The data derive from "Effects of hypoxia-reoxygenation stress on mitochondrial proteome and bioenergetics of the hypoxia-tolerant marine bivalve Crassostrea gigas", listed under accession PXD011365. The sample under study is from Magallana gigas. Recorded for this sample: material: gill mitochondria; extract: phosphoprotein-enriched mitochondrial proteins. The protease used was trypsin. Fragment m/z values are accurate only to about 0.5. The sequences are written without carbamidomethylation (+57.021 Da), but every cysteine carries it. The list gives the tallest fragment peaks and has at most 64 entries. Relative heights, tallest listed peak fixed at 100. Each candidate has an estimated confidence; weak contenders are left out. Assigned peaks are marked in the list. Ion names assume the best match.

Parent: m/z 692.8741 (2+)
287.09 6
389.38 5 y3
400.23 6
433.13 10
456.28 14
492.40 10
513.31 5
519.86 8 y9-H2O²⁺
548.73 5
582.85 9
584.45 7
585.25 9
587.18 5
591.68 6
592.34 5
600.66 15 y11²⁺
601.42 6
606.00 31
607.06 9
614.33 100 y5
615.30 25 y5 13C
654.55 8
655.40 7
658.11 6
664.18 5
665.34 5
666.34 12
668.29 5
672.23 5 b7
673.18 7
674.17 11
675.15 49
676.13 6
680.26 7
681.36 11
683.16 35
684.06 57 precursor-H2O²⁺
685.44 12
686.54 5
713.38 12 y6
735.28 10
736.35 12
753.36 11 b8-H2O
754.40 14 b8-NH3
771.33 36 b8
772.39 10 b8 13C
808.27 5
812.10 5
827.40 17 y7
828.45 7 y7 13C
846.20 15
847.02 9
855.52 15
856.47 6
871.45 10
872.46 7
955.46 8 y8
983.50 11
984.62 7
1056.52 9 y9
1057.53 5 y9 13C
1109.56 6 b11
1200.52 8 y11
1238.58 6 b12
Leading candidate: AIGSTQNVPQLEK (99%)
Formula: C59H101N17O21; Calculated mass: 1383.7358 Da; Error: -1.5 ppm; Share of listed intensity explained: 45%; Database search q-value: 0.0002; Neutral mass: 1383.734 Da; Order not shown by the fragments: A1-I2, G3-S4, P9-Q10